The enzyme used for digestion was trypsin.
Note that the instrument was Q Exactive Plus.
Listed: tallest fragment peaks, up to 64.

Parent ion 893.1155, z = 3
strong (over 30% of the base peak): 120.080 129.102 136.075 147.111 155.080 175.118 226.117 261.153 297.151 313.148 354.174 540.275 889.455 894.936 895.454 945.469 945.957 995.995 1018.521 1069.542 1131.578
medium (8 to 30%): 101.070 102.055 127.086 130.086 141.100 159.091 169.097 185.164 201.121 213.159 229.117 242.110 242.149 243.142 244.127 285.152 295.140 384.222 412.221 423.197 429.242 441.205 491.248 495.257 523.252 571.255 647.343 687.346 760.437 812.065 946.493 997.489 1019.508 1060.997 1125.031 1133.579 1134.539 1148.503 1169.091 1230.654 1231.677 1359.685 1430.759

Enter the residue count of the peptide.
A total of 25 residues.

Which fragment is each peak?
| m/z | ion |
|---|---|
| 147.111 | y1 |
| 261.153 | y2 |
| 491.248 | y4 |
| 647.343 | y5 |
| 760.437 | y6 |
| 1018.521 | y8 |
| 1131.578 | y9 |
| 1230.654 | y10 |
| 1359.685 | y11 |
| 1430.759 | y12 |
| 894.936 | y16 2+ |
| 945.469 | y17 2+ |
| 995.995 | y18 2+ |
| 1069.542 | y19 2+ |
| 1133.579 | y20 2+ |
| 1169.091 | y21 2+ |
| 812.065 | y22 3+ |
| 244.127 | b3 |
| 412.221 | b5 |
| 540.275 | b6 |
| 687.346 | b7 |
| 889.455 | b9 |
| 1148.503 | b12 |
| 129.102 | y1-H2O |
| 130.086 | y1-NH3 |
| 243.142 | y2-H2O |
| 1060.997 | y19-NH3 2+ |
| 1125.031 | y20-NH3 2+ |
| 169.097 | b2-H2O |
| 226.117 | b3-H2O |
| 523.252 | b6-NH3 |
| 384.222 | a5 |
| 127.086 | internal-GP-CO |
| 155.080 | internal-GP |
| 185.164 | internal-VI-CO |
| 201.121 | internal-EV-CO |
| 213.159 | internal-VI |
| 229.117 | internal-EV |
| 242.110 | internal-SGP |
| 313.148 | internal-SGPA |
| 354.174 | internal-GPAQ |
| 101.070 | imm(Q) |
| 102.055 | imm(E) |
| 120.080 | imm(F) |

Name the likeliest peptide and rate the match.
VSGPAQFTTSGDVAEVIEELRTENK (99%)